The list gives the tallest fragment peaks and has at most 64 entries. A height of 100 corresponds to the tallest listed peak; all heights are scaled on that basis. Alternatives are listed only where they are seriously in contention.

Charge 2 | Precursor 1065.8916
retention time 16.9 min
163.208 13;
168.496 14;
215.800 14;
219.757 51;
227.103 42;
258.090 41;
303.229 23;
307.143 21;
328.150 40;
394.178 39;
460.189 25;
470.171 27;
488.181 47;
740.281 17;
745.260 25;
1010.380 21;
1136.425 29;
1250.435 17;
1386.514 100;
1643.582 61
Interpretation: PETC(cam)PC(cam)PSGGSC(cam)TC(cam)ADSC(cam)K, fairly confident, 90%
Modified residues: carbamidomethylation on C4, carbamidomethylation on C6, carbamidomethylation on C12, carbamidomethylation on C14 and carbamidomethylation on C18; Monoisotopic mass: 2129.7581 Da; Mass error: +5.0 ppm; Share of listed intensity explained: 73%; From protein: Metallothionein-3 (MT3, P25713); Species: Homo sapiens; Measured neutral mass: 2129.769 Da; Peptide ends: one end was not made by the enzyme
Fragment annotation:
- y2, 307.143
- y3, 394.178
- y6, 740.281
- y13, 1386.514
- y15, 1643.582
- b2, 227.103
- b3, 328.150
- b4, 488.181
- b6, 745.260
- b4-H2O, 470.171
- a4, 460.189
- int C(cam)P, 258.090

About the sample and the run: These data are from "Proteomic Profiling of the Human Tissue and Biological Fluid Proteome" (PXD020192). The sample under study is from Homo sapiens. The sample: material: medulla oblongata; clinical group: normal. Digestion of the proteins employed trypsin. Instrument: Q Exactive HF, HCD.